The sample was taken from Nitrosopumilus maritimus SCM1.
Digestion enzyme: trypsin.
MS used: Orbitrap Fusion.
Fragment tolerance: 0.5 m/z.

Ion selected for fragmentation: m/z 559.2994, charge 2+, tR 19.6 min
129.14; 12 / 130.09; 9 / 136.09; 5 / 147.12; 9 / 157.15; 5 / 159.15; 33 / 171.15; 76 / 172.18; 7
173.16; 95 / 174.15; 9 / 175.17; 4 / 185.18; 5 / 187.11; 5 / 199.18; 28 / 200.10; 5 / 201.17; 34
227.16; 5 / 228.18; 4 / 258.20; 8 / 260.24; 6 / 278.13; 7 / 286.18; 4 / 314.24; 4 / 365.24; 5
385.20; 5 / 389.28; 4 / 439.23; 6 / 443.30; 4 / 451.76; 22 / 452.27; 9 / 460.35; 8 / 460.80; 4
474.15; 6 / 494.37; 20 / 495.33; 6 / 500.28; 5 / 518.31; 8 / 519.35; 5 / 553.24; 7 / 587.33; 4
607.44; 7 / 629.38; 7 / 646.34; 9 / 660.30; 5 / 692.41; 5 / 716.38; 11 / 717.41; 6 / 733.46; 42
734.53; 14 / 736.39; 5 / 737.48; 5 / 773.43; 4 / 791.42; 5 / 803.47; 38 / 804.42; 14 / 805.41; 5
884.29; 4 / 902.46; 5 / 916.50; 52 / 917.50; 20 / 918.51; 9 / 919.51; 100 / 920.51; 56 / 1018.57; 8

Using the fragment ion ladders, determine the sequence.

The precursor has m/z 559.2994 and charge 2+, which gives a neutral mass of 1116.584 Da.

y series (read from the C-terminus; start 19.018, water plus a proton):
y1 147.12: +128.10 = K/Q
y2 260.24: +113.12 = L/I
y3 389.28: +129.04 = E
y4 518.31: +129.03 = E
y5 646.34: +128.03 = K/Q
y6 733.46: +87.12 = S
y7 919.51: +186.05 = W
y8 1018.57: +99.06 = V
Delta mass, final y ion to intact peptide (MH+): 99.02 = V

From a start of one proton (1.007), the b ions read from the N-terminal end:
b2 199.18: +198.17 = maybe P + T, or V + V; order not shown
b3 385.20: +186.02 = W

The peptide matched here is VVWSQEELK; its mass is calculated as 1116.582 Da. Telling L from I or K from Q takes more than these masses.

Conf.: 99%
Fragment ions: 129.14 (y1-H2O); 147.12 (y1); 159.15 (immonium W); 171.15 (a2); 199.18 (b2); 260.24 (y2); 385.20 (b3); 389.28 (y3); 460.35 (y7++); 500.28 (y4-H2O); 518.31 (y4); 629.38 (y5-NH3); 646.34 (y5); 716.38 (y6-NH3); 717.41 (y6-NH3 M+1); 733.46 (y6); 734.53 (y6 M+1); 902.46 (y7-NH3); 919.51 (y7); 920.51 (y7 M+1); 1018.57 (y8)